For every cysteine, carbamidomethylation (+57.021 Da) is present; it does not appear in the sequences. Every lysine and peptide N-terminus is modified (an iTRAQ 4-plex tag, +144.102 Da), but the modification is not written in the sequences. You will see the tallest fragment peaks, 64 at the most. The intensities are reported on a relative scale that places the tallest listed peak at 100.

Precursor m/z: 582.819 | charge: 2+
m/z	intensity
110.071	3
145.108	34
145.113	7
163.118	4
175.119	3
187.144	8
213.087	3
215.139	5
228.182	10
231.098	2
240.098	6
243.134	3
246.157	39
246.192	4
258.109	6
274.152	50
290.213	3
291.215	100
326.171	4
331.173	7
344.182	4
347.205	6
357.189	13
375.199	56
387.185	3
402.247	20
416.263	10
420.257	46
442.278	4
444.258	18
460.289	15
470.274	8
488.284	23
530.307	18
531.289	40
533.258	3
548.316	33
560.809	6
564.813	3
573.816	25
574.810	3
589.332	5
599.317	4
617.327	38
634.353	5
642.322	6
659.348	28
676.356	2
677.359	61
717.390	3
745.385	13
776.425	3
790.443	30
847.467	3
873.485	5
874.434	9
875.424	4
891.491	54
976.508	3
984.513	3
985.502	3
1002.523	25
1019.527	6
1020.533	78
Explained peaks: y1 (291.22), y2 (420.26), y3 (548.32), y4 (677.36), y5 (790.44), y6 (891.49), b1 (274.15), b2 (375.20), b3 (488.28), b4 (617.33), b5 (745.39), b6 (874.43), y2-H2O (402.25), y3-H2O (530.31), y3-NH3 (531.29), y4-H2O (659.35), y6-H2O (873.49), b2-H2O (357.19), b3-H2O (470.27), b4-H2O (599.32), a1 (246.16), a2 (347.21), a3 (460.29), a4 (589.33), a5 (717.39), p-H2O++ (573.82), internal TI-CO (187.14), internal TI (215.14), internal EQ-H2O (240.10), internal IE (243.13), internal EQ (258.11), internal TIE-H2O (326.17), internal TIE (344.18), cleaved tag (145.11)
Hits:
- ETIEQEK (very high, 99%)
Mods: only the fixed ones; Calculated mass: 1163.6278 Da; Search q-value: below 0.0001; Neutral mass: 1163.623 Da; Order not fixed by the main ion series: none

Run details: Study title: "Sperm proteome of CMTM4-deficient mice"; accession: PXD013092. In terms of species, the sample is from Mus musculus. The sample: material: sperm; itraq mix: Cmtm4 knockout and wild type. The peptides result from digestion with trypsin. The mass spectrometer used for acquisition was Q Exactive.